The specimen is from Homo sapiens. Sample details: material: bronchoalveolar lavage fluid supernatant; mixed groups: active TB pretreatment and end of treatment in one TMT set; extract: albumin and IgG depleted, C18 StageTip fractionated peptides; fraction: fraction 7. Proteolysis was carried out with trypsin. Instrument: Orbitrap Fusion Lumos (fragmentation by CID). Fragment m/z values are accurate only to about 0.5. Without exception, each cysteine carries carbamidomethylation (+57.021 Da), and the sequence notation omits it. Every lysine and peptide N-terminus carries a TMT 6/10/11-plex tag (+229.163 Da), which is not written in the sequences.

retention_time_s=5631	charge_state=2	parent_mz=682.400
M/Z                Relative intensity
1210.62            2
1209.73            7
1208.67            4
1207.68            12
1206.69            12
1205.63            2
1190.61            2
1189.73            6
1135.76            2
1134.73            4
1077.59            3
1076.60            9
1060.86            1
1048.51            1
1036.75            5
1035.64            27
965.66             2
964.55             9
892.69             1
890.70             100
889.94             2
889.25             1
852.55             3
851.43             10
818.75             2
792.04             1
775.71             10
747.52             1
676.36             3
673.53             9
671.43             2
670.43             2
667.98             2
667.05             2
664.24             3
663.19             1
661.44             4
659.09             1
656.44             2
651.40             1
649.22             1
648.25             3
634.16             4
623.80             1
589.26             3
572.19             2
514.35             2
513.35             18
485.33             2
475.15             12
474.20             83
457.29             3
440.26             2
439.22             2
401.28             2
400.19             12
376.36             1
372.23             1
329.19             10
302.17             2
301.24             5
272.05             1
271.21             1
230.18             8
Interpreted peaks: 474.20 [y3 +WIR], 589.26 [y4 +D], 851.43 [y6 +YV], 964.55 [y7 +L], 1035.64 [y8 +A], 329.19 [b1 +V], 400.19 [b2 +A], 513.35 [b3 +L], 676.36 [b4 +Y], 775.71 [b5 +V], 890.70 [b6 +D], 1076.60 [b7 +W], 1189.73 [b8 +I], 457.29 [y3-NH3], 670.43 [y5-H2O], 301.24 [a1], 673.53 [prec-H2O(2+)], 401.28 [b2 iso1], 475.15 [y3 iso1], 514.35 [b3 iso1], 852.55 [y6 iso1], 965.66 [y7 iso1], 1036.75 [y8 iso1], 1077.59 [b7 iso1], 1190.61 [b8 iso1]
Best candidate: VALYVDWIR [confident, 99%]
Modified residues: only the fixed ones
Elemental formula: C63[13C]4H103N14[15N]O15
Share of listed intensity explained: 77%
Backbone bonds with an ion: 8 of 8
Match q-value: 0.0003
Source protein: Myeloblastin (PRTN3, P24158)
Species: Homo sapiens
Neutral mass: 1362.785 Da